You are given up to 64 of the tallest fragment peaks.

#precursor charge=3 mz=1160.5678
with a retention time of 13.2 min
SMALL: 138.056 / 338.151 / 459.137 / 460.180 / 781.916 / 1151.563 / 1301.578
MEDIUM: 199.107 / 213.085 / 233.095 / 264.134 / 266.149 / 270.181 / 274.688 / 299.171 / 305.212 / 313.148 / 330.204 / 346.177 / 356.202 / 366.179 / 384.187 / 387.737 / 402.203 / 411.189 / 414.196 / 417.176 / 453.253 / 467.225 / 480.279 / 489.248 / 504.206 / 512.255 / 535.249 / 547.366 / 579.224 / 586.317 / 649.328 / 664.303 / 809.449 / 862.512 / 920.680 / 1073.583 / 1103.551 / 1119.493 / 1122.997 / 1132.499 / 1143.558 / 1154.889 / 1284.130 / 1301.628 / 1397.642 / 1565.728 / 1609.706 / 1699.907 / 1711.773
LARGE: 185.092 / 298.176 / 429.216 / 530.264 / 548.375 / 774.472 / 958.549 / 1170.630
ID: (+42.01)-AALMTPGTGAPPAPGDFSGEGSQGLPDPSPEPK(+304.21)
Assignment confidence: 0.90
Chemical formula: C146[13C]7H236N36[15N]2O52S | Explained intensity: 70% | Cleavages seen: 11 of 32 | Protein match: Thymidine phosphorylase (TYMP, P19971) | Location: 2-34 | Residues the ladder does not order: A1-A2, P6-A10, P11-A13, P14-L25, P28-S29, P30-E31, P32-K33
Peak identities: 185.092 = b2, 199.107 = internal TP, 213.085 = internal PD, 233.095 = internal MT, 266.149 = internal APP, 270.181 = a3, 274.688 = y2++, 298.176 = b3, 299.171 = internal QGL, 305.212 = tag ion, 313.148 = internal PGTG, 330.204 = y3-H2O++, 346.177 = internal LMT, 384.187 = internal PGTGA, 387.737 = y4++, 411.189 = internal PSPE, 417.176 = internal PGDF, 429.216 = b4, 504.206 = internal PGDFS, 512.255 = b5-H2O, 530.264 = b5, 535.249 = internal PPAPGD, 548.375 = y2, 774.472 = y4, 958.549 = y6, 1073.583 = y7, 1151.563 = y20++, 1154.889 = precursor-NH3+++, 1170.630 = y8, 1284.130 = y23++

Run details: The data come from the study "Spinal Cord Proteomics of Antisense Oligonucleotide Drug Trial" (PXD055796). The biological source of the sample is Homo sapiens. The sample: run type: fraction series; material: spinal cord tissue; extract: high-pH reversed-phase peptide fraction; fraction: 54. Protease used: trypsin. Fragmentation by HCD; spectra measured on Orbitrap Astral.